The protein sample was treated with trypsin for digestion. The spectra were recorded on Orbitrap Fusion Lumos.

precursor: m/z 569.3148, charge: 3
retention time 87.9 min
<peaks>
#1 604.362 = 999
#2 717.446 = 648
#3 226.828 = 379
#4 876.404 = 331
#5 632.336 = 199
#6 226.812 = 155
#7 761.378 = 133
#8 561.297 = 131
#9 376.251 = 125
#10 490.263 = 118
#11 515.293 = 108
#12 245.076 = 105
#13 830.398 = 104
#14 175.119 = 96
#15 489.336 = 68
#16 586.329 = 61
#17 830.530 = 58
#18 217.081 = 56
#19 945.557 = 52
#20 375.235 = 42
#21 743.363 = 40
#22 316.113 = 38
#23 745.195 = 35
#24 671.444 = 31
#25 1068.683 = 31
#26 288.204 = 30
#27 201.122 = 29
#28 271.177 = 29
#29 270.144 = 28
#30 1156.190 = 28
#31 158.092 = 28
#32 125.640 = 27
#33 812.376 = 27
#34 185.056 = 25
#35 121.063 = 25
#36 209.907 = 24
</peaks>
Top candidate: [TMTpro]-AIDLIDEAAS[Formyl]SIR
Certainty: very likely
Other contenders: -
Mods: a TMTpro tag on the N-terminus and formylation on S10 | Chemical formula: C67[13C]7H125N17[15N]2O26 | Calculated monoisotopic mass: 1704.9219 Da | Precursor mass error: +0.4 ppm | Measured neutral mass: 1704.923 Da
Labelled peaks: y1-NH3 158.092 | y1 175.119 | int SI 201.122 | int DE-CO 217.081 | int DE 245.076 | y2-NH3 271.177 | y2 288.204 | int DEA 316.113 | y3 375.235 | b1 376.251 | b2 489.336 | y4 490.263 | y5 561.297 | b3 604.362 | y6 632.336 | b4 717.446 | y7-H2O 743.363 | y7 761.378 | b5 830.530 | y8 876.404 | b6 945.557